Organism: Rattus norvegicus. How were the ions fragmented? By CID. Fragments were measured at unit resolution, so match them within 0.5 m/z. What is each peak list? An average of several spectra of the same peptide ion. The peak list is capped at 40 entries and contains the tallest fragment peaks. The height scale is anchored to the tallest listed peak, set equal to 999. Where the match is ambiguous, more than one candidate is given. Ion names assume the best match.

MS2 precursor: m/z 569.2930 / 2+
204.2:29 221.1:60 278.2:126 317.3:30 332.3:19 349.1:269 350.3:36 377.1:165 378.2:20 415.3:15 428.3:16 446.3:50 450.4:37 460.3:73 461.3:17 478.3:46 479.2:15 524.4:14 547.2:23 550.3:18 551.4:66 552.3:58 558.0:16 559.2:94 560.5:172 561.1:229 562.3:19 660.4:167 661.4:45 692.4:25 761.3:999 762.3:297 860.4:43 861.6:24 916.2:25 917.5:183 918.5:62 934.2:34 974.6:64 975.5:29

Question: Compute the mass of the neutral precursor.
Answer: By the relation M = (m/z − 1.00728) × 2, M is 1136.571 Da.

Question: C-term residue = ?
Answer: The residue is lysine (K).

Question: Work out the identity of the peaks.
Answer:
204.2  y2+ +GK
317.3  y3+ +L
446.3  y4+ +E
660.4  y6+ +VD
761.3  y7+ +T
860.4  y8+ +V
917.5  y9+ +G
974.6  y10+ +G
221.1  b2+ +YG
278.2  b3+ +G
377.1  b4+ +V
478.3  b5+ +T
692.4  b7+ +VD
460.3  b5-H2O+
559.2  b6-H2O+
349.1  a4+
560.5  precursor-H2O++
378.2  b4+ M+1
461.3  b5-H2O+ M+1
479.2  b5+ M+1
661.4  y6+ M+1
762.3  y7+ M+1
861.6  y8+ M+1
918.5  y9+ M+1
975.5  y10+ M+1

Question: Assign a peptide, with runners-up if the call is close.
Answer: YGGVTVDELGK (prob. 99%)

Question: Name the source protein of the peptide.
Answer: Phosphatidylethanolamine-binding protein 1 (Pebp1, P31044), residues 29 to 39.

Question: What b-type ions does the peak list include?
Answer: b2, b3, b4, b5 and b7.

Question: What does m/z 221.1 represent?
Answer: m/z 221.1: b2+, the first 2 residues (YG), charge 1+.

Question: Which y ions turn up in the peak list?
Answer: y2, y3, y4, y6, y7, y8, y9 and y10.